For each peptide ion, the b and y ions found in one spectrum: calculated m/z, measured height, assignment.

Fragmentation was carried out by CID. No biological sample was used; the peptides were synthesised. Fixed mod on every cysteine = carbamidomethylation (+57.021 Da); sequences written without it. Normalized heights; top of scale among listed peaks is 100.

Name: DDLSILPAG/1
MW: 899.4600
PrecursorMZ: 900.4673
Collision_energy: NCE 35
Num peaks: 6
344.145 2 b3
357.213 10 y4
544.261 12 b5
657.345 100 b6
754.398 2 b7
825.435 12 b8

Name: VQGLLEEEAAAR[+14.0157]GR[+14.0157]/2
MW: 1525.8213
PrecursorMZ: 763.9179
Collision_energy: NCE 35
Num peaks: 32
228.134 8 b2
246.156 26 y2
285.156 33 b3
379.717 10 y7^2
398.240 11 b4
416.273 14 y3
444.238 37 y8^2
487.310 13 y4
508.760 15 y9^2
511.324 11 b5
558.347 9 y5
565.302 21 y10^2
621.844 36 y11^2
629.384 63 y6
640.366 19 b6
641.344 24 b12^2
650.354 100 y12^2
669.854 28 b13^2
714.384 14 y13^2
758.427 4 y7
769.409 2 b7
887.469 31 y8
898.452 10 b8
969.489 13 b9
1016.512 8 y9
1040.526 6 b10
1111.563 4 b11
1129.596 17 y10
1242.680 4 y11
1281.680 18 b12
1299.702 9 y12
1338.701 21 b13

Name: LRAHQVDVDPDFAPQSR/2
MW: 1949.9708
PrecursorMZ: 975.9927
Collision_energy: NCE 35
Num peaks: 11
487.262 2 y4
558.299 1 y5
705.415 32 b6
820.442 21 b7
917.448 100 y8
919.511 7 b8
1032.474 1 y9
1034.538 96 b9
1131.591 11 b10
1246.617 19 b11
1464.723 2 b13

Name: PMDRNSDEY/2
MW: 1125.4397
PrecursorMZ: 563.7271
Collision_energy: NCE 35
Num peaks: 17
182.081 10 y1
229.101 6 b2
311.124 4 y2
344.127 6 b3
351.155 2 b6^2
408.669 38 b7^2
426.151 2 y3
449.680 6 y7^2
473.190 100 b8^2
500.229 5 b4
614.271 4 b5
701.304 6 b6
783.327 7 y6
816.331 33 b7
898.354 24 y7
945.373 32 b8
1029.394 7 y8

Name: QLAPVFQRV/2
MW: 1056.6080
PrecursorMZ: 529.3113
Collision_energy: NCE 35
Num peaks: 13
242.150 14 b2
274.187 8 y2
313.187 47 b3
373.221 100 y6^2
402.246 14 y3
408.740 17 y7^2
465.282 3 y8^2
470.772 11 b8^2
509.308 1 b5
549.314 38 y4
648.383 3 y5
745.436 52 y6
816.473 20 y7

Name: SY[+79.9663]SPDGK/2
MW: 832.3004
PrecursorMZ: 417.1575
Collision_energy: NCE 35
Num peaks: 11
147.113 6 y1
204.134 32 y2
252.127 4 y5^2
319.161 23 y3
331.069 100 b2
373.641 9 y6^2
503.246 76 y5
515.154 5 b4
630.181 33 b5
687.202 11 b6
746.276 7 y6

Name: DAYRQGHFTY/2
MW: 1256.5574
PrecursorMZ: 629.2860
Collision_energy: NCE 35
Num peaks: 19
182.081 1 y1
283.129 10 y2
414.691 48 b7^2
430.197 8 y3
454.722 2 y7^2
488.225 66 b8^2
506.236 9 b4
536.254 12 y8^2
538.749 100 b9^2
567.256 6 y4
571.773 27 y9^2
634.294 3 b5
691.316 10 b6
752.336 3 y6
828.375 47 b7
908.437 4 y7
975.443 17 b8
1071.501 2 y8
1076.491 1 b9

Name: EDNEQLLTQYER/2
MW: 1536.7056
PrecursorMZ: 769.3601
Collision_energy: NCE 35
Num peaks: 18
304.162 7 y2
467.225 35 y3
488.162 4 b4
595.283 33 y4
616.221 6 b5
647.325 6 y10^2
696.331 100 y5
729.305 15 b6
809.415 60 y6
842.389 21 b7
922.499 31 y7
943.437 7 b8
1050.558 16 y8
1071.495 11 b9
1179.600 3 y9
1234.559 4 b10
1293.643 1 y10
1363.601 5 b11

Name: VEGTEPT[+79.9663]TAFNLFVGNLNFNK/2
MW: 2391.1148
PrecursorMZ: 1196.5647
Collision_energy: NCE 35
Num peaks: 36
387.187 2 b4
408.224 7 y3
516.230 7 b5
522.267 18 y4
583.322 3 y10^2
613.283 3 b6
635.351 13 y5
640.343 3 y11^2
749.394 10 y6
794.297 1 b7
806.416 100 y7
890.427 8 y15^2
895.344 4 b8
905.484 46 y8
938.953 34 y16^2
966.382 7 b9
1003.475 8 y17^2
1052.552 83 y9
1053.998 45 y18^2
1082.509 20 y19^2
1113.450 10 b10
1147.031 3 y20^2
1165.636 40 y10
1227.493 6 b11
1279.679 39 y11
1340.577 15 b12
1426.748 28 y12
1487.645 5 b13
1497.785 19 y13
1586.714 10 b14
1598.833 1 y14
1643.735 2 b15
1757.778 7 b16
1779.847 8 y15
1870.862 5 b17
1876.899 20 y16

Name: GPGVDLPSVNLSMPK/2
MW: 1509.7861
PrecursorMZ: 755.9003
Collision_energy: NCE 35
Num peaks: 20
244.166 4 y2
311.171 4 b4
375.206 2 y3
426.198 7 b5
462.238 3 y4
539.282 17 b6
575.322 2 y5
689.365 6 y6
723.367 2 b8
727.390 2 y14^2
822.436 2 b9
875.466 3 y8
972.518 100 y9
1049.563 1 b11
1085.602 22 y10
1136.595 2 b12
1200.629 33 y11
1267.635 8 b13
1299.698 1 y12
1356.719 2 y13